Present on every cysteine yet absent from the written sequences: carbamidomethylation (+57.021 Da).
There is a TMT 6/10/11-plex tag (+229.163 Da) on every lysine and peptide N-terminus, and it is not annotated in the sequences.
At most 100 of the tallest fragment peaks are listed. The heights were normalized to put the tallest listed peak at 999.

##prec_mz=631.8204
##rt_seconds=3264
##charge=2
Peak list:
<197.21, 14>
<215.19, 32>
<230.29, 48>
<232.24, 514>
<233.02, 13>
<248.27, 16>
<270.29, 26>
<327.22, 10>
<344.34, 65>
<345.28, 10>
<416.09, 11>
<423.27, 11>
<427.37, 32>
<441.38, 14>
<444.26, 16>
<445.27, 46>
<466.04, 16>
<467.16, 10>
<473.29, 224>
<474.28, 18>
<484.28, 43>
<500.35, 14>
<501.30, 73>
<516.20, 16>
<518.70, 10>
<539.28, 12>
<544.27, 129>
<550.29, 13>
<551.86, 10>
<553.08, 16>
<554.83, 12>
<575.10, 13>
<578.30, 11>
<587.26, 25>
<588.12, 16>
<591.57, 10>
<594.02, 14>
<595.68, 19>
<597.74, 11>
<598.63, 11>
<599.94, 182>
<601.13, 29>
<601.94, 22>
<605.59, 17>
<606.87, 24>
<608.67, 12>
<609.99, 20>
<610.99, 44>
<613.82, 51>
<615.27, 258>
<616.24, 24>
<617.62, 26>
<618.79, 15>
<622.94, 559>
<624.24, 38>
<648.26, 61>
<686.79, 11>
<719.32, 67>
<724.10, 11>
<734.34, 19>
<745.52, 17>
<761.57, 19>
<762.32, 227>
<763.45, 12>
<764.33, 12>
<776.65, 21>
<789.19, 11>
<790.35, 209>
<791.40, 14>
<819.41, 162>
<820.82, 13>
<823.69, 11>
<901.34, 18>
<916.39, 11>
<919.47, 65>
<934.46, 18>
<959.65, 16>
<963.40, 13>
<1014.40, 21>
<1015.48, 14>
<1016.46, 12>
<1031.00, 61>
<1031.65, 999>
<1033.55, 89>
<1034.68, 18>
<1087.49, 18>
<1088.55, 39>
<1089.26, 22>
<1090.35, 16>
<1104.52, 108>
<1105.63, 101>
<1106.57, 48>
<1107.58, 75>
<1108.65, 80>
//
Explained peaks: {"232.24": "y2", "501.30": "y5", "648.26": "y6", "719.32": "y7", "790.35": "y8", "919.47": "y9", "344.34": "b1", "473.29": "b2", "544.27": "b3", "615.27": "b4", "762.32": "b5", "819.41": "b6", "1031.65": "b8", "1088.55": "b9", "215.19": "y2-17", "484.28": "y5-17", "1014.40": "b8-17", "445.27": "a2", "587.26": "a4", "622.94": "precursor-18^2", "474.28": "b2 13C", "616.24": "b4 13C", "763.45": "b5 13C", "791.40": "y8 13C", "1015.48": "b8-17 13C"}
Rank 1: NEAAFGPDGR
ID confidence: very strong, 99%
Modifications: only the fixed ones | Monoisotopic mass: 1261.6254 Da | Error: +0.7 ppm | Order taken from the database: P7-D8

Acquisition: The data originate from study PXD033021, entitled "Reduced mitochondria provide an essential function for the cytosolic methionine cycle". The sample was sourced from Paratrimastix pyriformis. Conditions of this sample: material: cells; tmt channels: differential centrifugation subcellular fractions (LOPIT). Digest: trypsin. Instrument and fragmentation method: Orbitrap Fusion, CID. Fragment masses are of low resolution, good to about 0.5 m/z.